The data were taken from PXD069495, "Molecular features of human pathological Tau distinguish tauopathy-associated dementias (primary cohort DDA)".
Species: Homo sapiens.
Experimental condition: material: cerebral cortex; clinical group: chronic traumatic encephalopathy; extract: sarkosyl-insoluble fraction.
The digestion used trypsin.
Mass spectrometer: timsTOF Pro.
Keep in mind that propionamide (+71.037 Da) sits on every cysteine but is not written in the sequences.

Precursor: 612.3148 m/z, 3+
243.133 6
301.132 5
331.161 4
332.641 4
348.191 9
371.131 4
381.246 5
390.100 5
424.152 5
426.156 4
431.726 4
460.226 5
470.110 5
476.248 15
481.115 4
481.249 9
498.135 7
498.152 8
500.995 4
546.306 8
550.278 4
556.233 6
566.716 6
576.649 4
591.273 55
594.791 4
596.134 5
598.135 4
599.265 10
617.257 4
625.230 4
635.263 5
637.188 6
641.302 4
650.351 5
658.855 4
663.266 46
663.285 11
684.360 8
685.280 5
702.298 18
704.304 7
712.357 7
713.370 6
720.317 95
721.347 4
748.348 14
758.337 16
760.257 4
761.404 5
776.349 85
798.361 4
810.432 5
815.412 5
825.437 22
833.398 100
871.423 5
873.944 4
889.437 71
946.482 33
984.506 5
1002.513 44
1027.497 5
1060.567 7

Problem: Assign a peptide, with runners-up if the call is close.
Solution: {"KM[Oxidation]EEEILLLEDQNSK": 0.99}

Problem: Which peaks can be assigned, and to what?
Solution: 243.13 is int(EI), 331.16 is y3-NH3, 348.19 is y3, 476.25 is y4, 591.27 is y5, 599.27 is b5-CH4SO, 663.27 is b5, 702.30 is y6-H2O, 720.32 is y6, 758.34 is b6-H2O, 776.35 is b6, 825.44 is b7-CH4SO, 833.40 is y7, 871.42 is b7-H2O, 889.44 is b7, 946.48 is y8, 984.51 is b8-H2O, 1002.51 is b8

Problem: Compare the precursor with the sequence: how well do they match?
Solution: Taking 612.3083 as the calculated m/z, the error equals +10.7 ppm.

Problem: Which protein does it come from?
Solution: Myosin-10 (MYH10, P35580), residues 982 to 996.

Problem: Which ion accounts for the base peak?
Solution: m/z 833.398: y7, the last 7 residues (LEDQNSK), charge 1+.

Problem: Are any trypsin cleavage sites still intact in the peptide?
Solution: 1; cleavage was missed after K1.